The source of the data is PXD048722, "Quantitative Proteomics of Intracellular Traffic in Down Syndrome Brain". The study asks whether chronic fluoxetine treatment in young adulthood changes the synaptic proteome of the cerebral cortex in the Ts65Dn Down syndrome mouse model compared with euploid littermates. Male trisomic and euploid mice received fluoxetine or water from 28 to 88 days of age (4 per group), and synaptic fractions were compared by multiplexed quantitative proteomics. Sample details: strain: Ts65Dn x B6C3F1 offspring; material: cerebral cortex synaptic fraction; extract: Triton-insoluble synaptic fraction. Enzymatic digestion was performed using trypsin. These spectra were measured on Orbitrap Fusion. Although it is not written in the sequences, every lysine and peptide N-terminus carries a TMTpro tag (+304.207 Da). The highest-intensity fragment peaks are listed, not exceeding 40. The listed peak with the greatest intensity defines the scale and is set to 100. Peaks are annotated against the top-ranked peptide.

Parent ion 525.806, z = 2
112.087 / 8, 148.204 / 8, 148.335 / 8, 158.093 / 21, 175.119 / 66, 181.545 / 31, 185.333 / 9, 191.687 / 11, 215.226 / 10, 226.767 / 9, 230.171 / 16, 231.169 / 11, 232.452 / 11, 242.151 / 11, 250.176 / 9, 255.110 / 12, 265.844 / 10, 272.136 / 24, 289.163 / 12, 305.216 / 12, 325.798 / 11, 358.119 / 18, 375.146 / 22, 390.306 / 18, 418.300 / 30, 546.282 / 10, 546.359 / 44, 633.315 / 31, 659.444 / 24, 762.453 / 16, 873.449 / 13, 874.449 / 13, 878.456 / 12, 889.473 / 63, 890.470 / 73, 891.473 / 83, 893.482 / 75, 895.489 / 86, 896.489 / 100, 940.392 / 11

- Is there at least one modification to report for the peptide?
  No modification to report.

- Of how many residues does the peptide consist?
  Peptide length = 7 residues.

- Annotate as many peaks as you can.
  175.119  y1
546.359  b3
633.315  y6
418.300  b1
272.136  y2-NH3
659.444  b4
375.146  y3-NH3
158.093  y1-NH3
390.306  a1
762.453  b5
289.163  y2
305.216  whole tag
242.151  int AGL
112.087  Imm-R-NH3

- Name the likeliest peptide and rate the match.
  IAGLCNR - 95%

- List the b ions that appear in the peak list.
  b1, b3, b4 and b5.

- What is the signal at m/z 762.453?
  m/z 762.453 is b5: the first 5 residues (IAGLC), charge 1+.